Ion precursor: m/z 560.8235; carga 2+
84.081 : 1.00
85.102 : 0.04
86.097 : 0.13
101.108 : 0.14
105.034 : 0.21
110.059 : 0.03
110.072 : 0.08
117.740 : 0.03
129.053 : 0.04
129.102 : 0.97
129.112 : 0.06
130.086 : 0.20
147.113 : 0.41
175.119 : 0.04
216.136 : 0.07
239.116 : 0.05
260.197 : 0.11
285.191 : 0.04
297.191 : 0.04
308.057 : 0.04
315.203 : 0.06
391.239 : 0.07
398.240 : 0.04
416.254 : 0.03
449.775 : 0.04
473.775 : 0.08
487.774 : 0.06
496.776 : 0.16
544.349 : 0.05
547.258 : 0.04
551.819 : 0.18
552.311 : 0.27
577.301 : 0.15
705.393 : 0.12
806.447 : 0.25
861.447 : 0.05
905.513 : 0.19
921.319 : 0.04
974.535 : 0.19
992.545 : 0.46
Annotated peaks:
mz,ion
147.113,y1 +K
260.197,y2 +L
391.239,y3 +M
577.301,y5 +GE
705.393,y6 +K
806.447,y7 +T
905.513,y8 +V
992.545,y9 +S
496.776,y9++
216.136,b2 +KS
315.203,b3 +V
416.254,b4 +T
544.349,b5 +K
861.447,b8 +GEM
974.535,b9 +L
487.774,b9++
129.102,y1-H2O
130.086,y1-NH3
297.191,b3-H2O
398.240,b4-H2O
101.108,a1
551.819,precursor-H2O++
552.311,precursor-NH3++
84.081,immonium K-NH3
86.097,immonium L/I
Matches:
1) KSVTKGEMLK: 99%
PTMs: none
Chemical formula: C48H89N13O15S
Theoretical neutral mass: 1119.6322 Da
Precursor mass error: +0.2 ppm
Intensity explained: 86%
Cleavages seen: 8 of 9
Taxon: Homo sapiens
Measured neutral mass: 1119.632 Da

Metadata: The study's record names Homo sapiens and Mus musculus. The digest was prepared with trypsin. Measured on Q Exactive.